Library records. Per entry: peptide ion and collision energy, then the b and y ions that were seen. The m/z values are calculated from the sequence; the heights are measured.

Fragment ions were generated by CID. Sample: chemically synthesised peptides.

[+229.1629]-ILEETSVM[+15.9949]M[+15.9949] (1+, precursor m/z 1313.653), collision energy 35
[456.34,0.054] "b2+";
[585.38,0.174] "b3+";
[714.42,0.272] "b4+";
[815.47,0.337] "b5+";
[858.32,0.033] "y7+";
[902.50,0.467] "b6+";
[971.41,0.087] "y8+";
[1001.57,1.000] "b7+";
[1148.61,0.772] "b8+"

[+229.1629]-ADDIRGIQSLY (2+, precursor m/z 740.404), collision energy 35
[301.21,0.030] "b1+";
[400.73,0.020] "b5++";
[416.23,0.160] "b2+";
[429.24,0.010] "b6++";
[485.78,0.020] "b7++";
[531.26,0.870] "b3+";
[532.79,0.110] "y9++";
[549.81,0.080] "b8++";
[593.32,0.210] "b9++";
[644.35,0.040] "b4+";
[649.87,0.340] "b10++";
[680.36,0.010] "y6+";
[800.45,0.030] "b5+";
[836.46,0.020] "y7+";
[949.55,1.000] "y8+";
[970.55,0.020] "b7+";
[1064.57,0.140] "y9+";
[1098.61,0.020] "b8+";
[1179.60,0.030] "y10+"

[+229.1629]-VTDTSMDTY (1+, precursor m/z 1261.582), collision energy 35
[430.29,0.020] "b2+";
[545.31,0.290] "b3+";
[646.36,0.080] "b4+";
[733.39,0.130] "b5+";
[864.43,0.110] "b6+";
[979.46,1.000] "b7+";
[1080.51,0.220] "b8+"

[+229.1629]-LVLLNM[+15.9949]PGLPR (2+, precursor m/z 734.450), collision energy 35
[343.25,1.000] "b1+";
[442.28,1.000] "y4+";
[539.33,0.500] "y5+";
[555.41,1.000] "b3+";
[668.49,0.500] "b4+";
[1026.58,0.500] "y9+"

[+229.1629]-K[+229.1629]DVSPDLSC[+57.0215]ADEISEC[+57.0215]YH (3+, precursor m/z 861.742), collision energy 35
[319.14,0.050] "y2+";
[351.73,0.210] "b2++";
[401.27,0.070] "b3++";
[444.78,0.140] "b4++";
[479.17,0.090] "y3+";
[550.82,0.900] "b6++";
[587.43,0.030] "b1+";
[607.36,0.220] "b7++";
[608.21,0.050] "y4+";
[642.24,0.060] "y10++";
[650.88,0.120] "b8++";
[685.75,0.080] "y11++";
[695.25,0.220] "y5+";
[702.46,0.110] "b2+";
[730.89,0.200] "b9++";
[766.41,0.140] "b10++";
[801.52,0.070] "b3+";
[808.33,0.120] "y6+";
[823.93,0.880] "b11++";
[848.33,0.020] "y14++";
[888.56,1.000] "b4+";
[891.85,0.010] "y15++";
[937.37,0.150] "y7+";
[944.99,0.560] "b13++";
[988.51,0.080] "b14++";
[1052.40,0.120] "y8+";
[1053.03,0.150] "b15++";
[1100.64,0.100] "b6+";
[1123.44,0.090] "y9+";
[1133.04,0.350] "b16++";
[1213.72,0.150] "b7+";
[1214.57,0.440] "b17++";
[1283.47,0.070] "y10+";
[1300.75,0.030] "b8+";
[1370.50,0.070] "y11+";
[1483.58,0.110] "y12+";
[1646.85,0.010] "b11+";
[1695.66,0.040] "y14+";
[1782.69,0.020] "y15+";
[1881.76,0.020] "y16+"

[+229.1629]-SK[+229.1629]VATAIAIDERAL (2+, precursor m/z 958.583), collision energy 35
[359.24,0.110] "y3+";
[488.28,0.710] "y4+";
[565.37,0.120] "b7++";
[600.89,0.190] "b8++";
[603.31,0.050] "y5+";
[657.43,0.040] "b9++";
[674.46,0.130] "b2+";
[714.94,0.170] "b10++";
[716.39,0.040] "y6+";
[773.53,0.140] "b3+";
[779.47,0.080] "b11++";
[787.43,0.110] "y7+";
[800.49,0.080] "y13++";
[844.57,0.110] "b4+";
[857.52,0.240] "b12++";
[893.04,0.140] "b13++";
[900.51,0.070] "y8+";
[945.61,0.050] "b5+";
[971.55,0.040] "y9+";
[1016.65,0.150] "b6+";
[1072.60,0.060] "y10+";
[1129.73,0.230] "b7+";
[1143.64,0.140] "y11+";
[1200.77,0.150] "b8+";
[1242.71,0.070] "y12+";
[1313.86,0.120] "b9+";
[1428.88,1.000] "b10+";
[1557.93,0.060] "b11+";
[1599.96,0.020] "y13+"

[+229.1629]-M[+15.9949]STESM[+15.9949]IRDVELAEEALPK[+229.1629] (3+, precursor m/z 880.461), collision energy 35
[376.28,0.182] "y1+";
[473.33,1.000] "y2+";
[586.41,0.182] "y3+";
[657.45,0.182] "y4+";
[786.49,0.091] "y5+";
[799.95,0.091] "y12++";
[827.40,0.182] "b12++";
[856.49,0.182] "y13++";
[862.92,0.364] "b13++";
[927.44,0.182] "b14++";
[928.40,0.091] "b6+";
[973.53,0.091] "y15++";
[991.97,0.273] "b15++";
[1027.48,0.364] "b16++";
[1084.03,0.818] "b17++";
[1099.66,0.091] "y8+";
[1132.55,0.091] "b18++"

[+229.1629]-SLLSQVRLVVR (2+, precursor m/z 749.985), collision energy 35
[274.19,0.040] "y2+";
[317.20,0.120] "b1+";
[373.26,0.040] "y3+";
[430.29,0.280] "b2+";
[478.80,0.030] "y8++";
[486.34,0.220] "y4+";
[507.32,0.120] "b7++";
[535.35,0.070] "y9++";
[543.37,0.350] "b3+";
[563.86,0.100] "b8++";
[591.89,0.070] "y10++";
[613.40,0.400] "b9++";
[630.40,0.110] "b4+";
[642.44,0.120] "y5+";
[662.93,0.740] "b10++";
[758.46,0.140] "b5+";
[857.53,0.140] "b6+";
[869.57,0.070] "y7+";
[956.60,0.110] "y8+";
[1013.63,0.140] "b7+";
[1069.68,0.090] "y9+";
[1126.71,0.030] "b8+";
[1182.77,0.040] "y10+";
[1225.78,0.120] "b9+";
[1324.85,1.000] "b10+"

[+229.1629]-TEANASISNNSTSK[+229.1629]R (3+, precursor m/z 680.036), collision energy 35
[266.69,0.020] "y2++";
[310.21,0.020] "y3++";
[331.22,0.100] "b1+";
[360.73,0.040] "y4++";
[404.25,0.070] "y5++";
[460.26,0.310] "b2+";
[461.27,0.150] "y6++";
[518.29,0.050] "y7++";
[531.30,0.140] "b3+";
[532.38,0.050] "y2+";
[561.81,0.200] "y8++";
[618.35,0.110] "y9++";
[619.41,0.070] "y3+";
[645.34,0.290] "b4+";
[661.86,0.080] "y10++";
[697.38,0.160] "y11++";
[716.38,0.240] "b5+";
[720.46,0.060] "y4+";
[754.40,0.240] "y12++";
[789.92,0.440] "y13++";
[803.41,0.370] "b6+";
[807.49,0.080] "y5+";
[854.44,0.220] "y14++";
[916.49,0.210] "b7+";
[921.53,0.080] "y6+";
[932.49,1.000] "b14++";
[1003.53,0.080] "b8+";
[1035.57,0.070] "y7+";
[1117.57,0.050] "b9+";
[1122.61,0.170] "y8+";
[1231.61,0.030] "b10+";
[1235.69,0.040] "y9+";
[1318.64,0.010] "b11+";
[1322.72,0.040] "y10+";
[1393.76,0.010] "y11+";
[1507.80,0.020] "y12+";
[1707.88,0.010] "y14+"

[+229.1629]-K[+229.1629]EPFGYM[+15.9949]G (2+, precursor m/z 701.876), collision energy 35
[223.07,0.030] "y2+";
[386.14,0.030] "y3+";
[443.16,0.030] "y4+";
[480.80,0.290] "b4++";
[509.31,0.410] "b5++";
[587.43,0.290] "b1+";
[590.84,1.000] "b6++";
[664.36,0.570] "b7++";
[687.28,0.350] "y6+";
[716.47,0.540] "b2+";
[813.52,0.020] "b3+";
[816.32,0.040] "y7+";
[960.59,0.120] "b4+";
[1017.61,0.080] "b5+";
[1180.68,0.130] "b6+"

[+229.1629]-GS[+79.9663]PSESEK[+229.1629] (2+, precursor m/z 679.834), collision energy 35
[287.19,0.070] "b1+";
[361.20,0.010] "y4++";
[376.28,0.110] "y1+";
[404.72,0.020] "y5++";
[453.24,0.060] "y6++";
[454.19,0.250] "b2+";
[505.32,0.060] "y2+";
[536.74,0.020] "y7++";
[551.24,0.070] "b3+";
[592.35,0.170] "y3+";
[638.27,0.120] "b4+";
[721.39,0.080] "y4+";
[767.32,0.070] "b5+";
[808.42,0.020] "y5+";
[854.35,0.020] "b6+";
[905.48,1.000] "y6+";
[983.39,0.050] "b7+"

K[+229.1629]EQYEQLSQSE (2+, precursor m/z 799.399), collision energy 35
[235.09,0.010] "y2+";
[363.15,0.050] "y3+";
[450.18,0.090] "y4+";
[487.31,0.080] "b2+";
[518.27,0.070] "b6++";
[563.27,0.070] "y5+";
[574.81,0.370] "b7++";
[615.37,0.090] "b3+";
[618.33,0.160] "b8++";
[682.36,0.490] "b9++";
[691.33,0.090] "y6+";
[725.87,1.000] "b10++";
[778.43,0.230] "b4+";
[820.37,0.040] "y7+";
[907.47,0.210] "b5+";
[983.43,0.050] "y8+";
[1035.53,0.270] "b6+";
[1111.49,0.030] "y9+";
[1148.61,0.650] "b7+";
[1235.65,0.200] "b8+";
[1363.71,0.030] "b9+"